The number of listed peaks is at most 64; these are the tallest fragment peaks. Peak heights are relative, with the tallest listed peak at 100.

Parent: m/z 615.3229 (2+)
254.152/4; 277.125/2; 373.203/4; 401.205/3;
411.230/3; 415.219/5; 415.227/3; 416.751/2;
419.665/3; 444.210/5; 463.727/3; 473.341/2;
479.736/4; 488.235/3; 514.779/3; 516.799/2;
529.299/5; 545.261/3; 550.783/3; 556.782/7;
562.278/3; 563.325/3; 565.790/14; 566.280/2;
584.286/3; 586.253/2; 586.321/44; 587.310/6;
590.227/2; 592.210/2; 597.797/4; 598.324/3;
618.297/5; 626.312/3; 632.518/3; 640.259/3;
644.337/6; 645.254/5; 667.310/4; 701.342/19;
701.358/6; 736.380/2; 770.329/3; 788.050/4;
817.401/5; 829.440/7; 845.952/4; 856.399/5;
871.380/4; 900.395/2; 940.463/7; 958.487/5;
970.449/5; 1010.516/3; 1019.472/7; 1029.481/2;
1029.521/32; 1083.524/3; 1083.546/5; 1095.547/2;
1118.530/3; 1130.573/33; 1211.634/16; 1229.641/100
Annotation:
m/z 586.321: y5
m/z 701.342: y6
m/z 829.440: y7
m/z 415.227: y7++
m/z 958.487: y8
m/z 479.736: y8++
m/z 1029.521: y9
m/z 1130.573: y10
m/z 565.790: y10++
m/z 401.205: b4
m/z 529.299: b5
m/z 644.337: b6
m/z 856.399: b8
m/z 970.449: b9
m/z 1083.524: b10
m/z 940.463: y8-H2O
m/z 556.782: y10-H2O++
m/z 254.152: b3-H2O
m/z 626.312: b6-H2O
m/z 1229.641: parent
m/z 444.210: internal-AEKD
Shortlist:
1. VTAEKDPN(deam)NLK: 90%
2. VTAEKDPNN(deam)LK: 5%
Modified residues: deamidation on N8
Formula: C52H88N14O20
Calculated mass: 1228.6299 Da
Mass error: +1.1 ppm
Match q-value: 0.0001
Species: Chryseobacterium nematophagum
Observed mass: 1228.631 Da
Residues whose order the peaks leave open: P7-N8

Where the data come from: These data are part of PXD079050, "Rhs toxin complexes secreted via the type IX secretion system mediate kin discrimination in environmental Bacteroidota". organism=Chryseobacterium nematophagum. Conditions of this sample: material: culture supernatant (secreted proteins); genotype: wild type; time: overnight culture; extract: TCA precipitation. Proteins were cut into peptides with trypsin. Instrument for these spectra: timsTOF HT.